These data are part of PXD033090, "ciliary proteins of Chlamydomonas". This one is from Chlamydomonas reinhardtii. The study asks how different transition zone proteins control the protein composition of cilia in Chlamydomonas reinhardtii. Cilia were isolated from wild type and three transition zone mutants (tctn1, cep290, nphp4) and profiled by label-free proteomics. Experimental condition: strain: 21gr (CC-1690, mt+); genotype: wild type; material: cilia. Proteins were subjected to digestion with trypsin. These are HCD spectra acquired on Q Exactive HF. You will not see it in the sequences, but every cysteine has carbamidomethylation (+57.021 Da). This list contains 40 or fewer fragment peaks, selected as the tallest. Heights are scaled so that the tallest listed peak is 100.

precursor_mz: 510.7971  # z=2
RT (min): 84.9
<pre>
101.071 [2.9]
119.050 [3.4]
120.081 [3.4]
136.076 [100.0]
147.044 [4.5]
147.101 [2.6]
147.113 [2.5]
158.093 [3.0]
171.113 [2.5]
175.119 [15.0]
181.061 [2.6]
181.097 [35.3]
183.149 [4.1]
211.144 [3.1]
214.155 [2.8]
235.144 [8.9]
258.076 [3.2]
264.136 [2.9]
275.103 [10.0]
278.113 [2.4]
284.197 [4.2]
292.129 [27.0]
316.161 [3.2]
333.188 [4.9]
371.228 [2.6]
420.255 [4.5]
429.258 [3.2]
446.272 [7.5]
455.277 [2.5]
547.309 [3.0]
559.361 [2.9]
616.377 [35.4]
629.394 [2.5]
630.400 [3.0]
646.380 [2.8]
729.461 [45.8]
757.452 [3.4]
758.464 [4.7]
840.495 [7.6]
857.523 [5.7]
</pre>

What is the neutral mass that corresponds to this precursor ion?
That works out to 1019.580 Da: (m/z − 1.00728) × 2.

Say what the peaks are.
136.08 imm Y, 729.46 y7, 616.38 y6, 292.13 b2, 175.12 y1, 275.10 b2-NH3, 840.50 y8-NH3, 446.27 y4, 857.52 y8, 333.19 y3, 420.26 y8-H2O^2, 284.20 IGL internal, 316.16 y3-NH3, 158.09 y1-NH3, 101.07 imm Q, 559.36 y5, 264.14 a2, 371.23 GLLS internal, 171.11 IG internal

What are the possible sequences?
1. YQIGLLSAR, 0.99